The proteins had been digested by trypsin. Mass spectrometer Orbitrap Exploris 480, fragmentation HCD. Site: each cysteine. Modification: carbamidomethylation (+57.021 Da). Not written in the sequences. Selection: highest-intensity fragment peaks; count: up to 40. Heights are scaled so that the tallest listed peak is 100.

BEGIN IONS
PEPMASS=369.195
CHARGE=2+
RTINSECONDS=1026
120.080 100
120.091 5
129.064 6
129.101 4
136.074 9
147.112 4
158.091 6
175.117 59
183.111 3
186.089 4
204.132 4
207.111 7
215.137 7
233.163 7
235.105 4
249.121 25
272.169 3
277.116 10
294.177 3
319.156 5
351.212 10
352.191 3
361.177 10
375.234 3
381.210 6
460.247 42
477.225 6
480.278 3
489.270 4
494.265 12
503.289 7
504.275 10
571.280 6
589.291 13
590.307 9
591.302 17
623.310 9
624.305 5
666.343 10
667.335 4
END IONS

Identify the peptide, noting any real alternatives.
AGEVSFK
Posterior probability: 98%

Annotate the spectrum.
| m/z | ion |
|---|---|
| 120.080 | F immonium |
| 129.064 | b2 |
| 129.101 | y1-18 |
| 147.112 | y1 |
| 294.177 | y2 |
| 381.210 | y3 |
| 480.278 | y4 |
| 591.302 | y5-18 |
| 666.343 | y6 |

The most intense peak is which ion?
mz=120.080; ion=F immonium; description=the immonium ion of phenylalanine

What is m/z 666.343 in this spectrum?
Ion y6 is the peak at m/z 666.343: the last 6 residues (GEVSFK), charge 1+.

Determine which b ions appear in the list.
b2.